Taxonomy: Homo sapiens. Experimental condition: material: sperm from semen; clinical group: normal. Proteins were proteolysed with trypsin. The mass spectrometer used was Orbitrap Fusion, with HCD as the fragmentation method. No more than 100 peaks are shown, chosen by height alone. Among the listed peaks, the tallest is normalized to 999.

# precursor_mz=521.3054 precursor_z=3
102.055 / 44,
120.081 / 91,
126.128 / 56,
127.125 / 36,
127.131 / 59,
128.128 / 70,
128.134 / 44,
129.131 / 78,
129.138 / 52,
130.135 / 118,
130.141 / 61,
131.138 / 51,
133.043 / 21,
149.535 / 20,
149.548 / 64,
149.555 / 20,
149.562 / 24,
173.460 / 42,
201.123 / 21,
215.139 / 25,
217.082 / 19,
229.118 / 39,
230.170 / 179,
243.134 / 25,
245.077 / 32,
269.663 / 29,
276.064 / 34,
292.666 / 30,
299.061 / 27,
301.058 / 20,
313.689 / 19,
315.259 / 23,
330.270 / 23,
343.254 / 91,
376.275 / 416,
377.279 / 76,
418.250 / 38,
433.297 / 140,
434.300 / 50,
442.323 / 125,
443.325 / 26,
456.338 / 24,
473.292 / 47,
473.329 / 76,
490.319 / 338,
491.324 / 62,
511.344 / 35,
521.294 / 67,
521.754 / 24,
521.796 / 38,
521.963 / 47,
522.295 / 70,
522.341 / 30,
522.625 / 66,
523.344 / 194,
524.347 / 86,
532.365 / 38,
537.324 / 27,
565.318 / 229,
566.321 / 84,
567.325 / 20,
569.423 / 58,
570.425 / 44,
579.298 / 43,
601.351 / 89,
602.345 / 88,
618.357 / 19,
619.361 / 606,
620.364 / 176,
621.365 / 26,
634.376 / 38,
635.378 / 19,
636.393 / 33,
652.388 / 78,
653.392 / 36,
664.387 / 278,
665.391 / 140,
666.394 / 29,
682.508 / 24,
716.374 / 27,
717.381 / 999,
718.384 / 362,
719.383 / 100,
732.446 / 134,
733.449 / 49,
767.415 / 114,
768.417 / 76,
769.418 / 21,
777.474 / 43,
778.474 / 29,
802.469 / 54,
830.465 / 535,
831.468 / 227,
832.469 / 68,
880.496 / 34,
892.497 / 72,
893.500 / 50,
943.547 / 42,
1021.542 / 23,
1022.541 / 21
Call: [TMT6plex]-IVC[Carbamidomethyl]DLIENK[TMT6plex]
Posterior probability: 99%
Mods: a TMT 6/10/11-plex tag on the N-terminus, carbamidomethylation on C3 and a TMT 6/10/11-plex tag on K9
Share of listed intensity explained: 63%
Backbone bonds with an ion: 7 of 8
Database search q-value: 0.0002
Protein match: Unconventional myosin-Ie (MYO1E, Q12965)
Residues: 445-453
Precursor neutral mass: 1560.894 Da
Stretches of unproven order: C3-D4
Ions assigned: 102.055 (imm. E) | 126.128 (reporter ion) | 127.125 (reporter ion) | 127.131 (reporter ion) | 128.128 (reporter ion) | 128.134 (reporter ion) | 129.131 (reporter ion) | 129.138 (reporter ion) | 130.135 (reporter ion) | 130.141 (reporter ion) | 131.138 (reporter ion) | 133.043 (imm. C(cam)) | 201.123 (internal DL-CO) | 215.139 (internal IE-CO) | 229.118 (internal DL) | 230.170 (tag ion) | 243.134 (internal IE) | 276.064 (internal C[Carbamidomethyl]D) | 315.259 (a1) | 343.254 (b1) | 376.275 (y1) | 377.279 (y1 isotope) | 442.323 (b2) | 443.325 (b2 isotope) | 473.292 (y2-NH3) | 490.319 (y2) | 491.324 (y2 isotope) | 601.351 (y3-H2O) | 619.361 (y3) | 620.364 (y3 isotope) | 621.365 (y3 2nd isotope) | 717.381 (b4) | 718.384 (b4 isotope) | 719.383 (b4 2nd isotope) | 732.446 (y4) | 733.449 (y4 isotope) | 802.469 (a5) | 830.465 (b5) | 831.468 (b5 isotope) | 832.469 (b5 2nd isotope) | 943.547 (b6)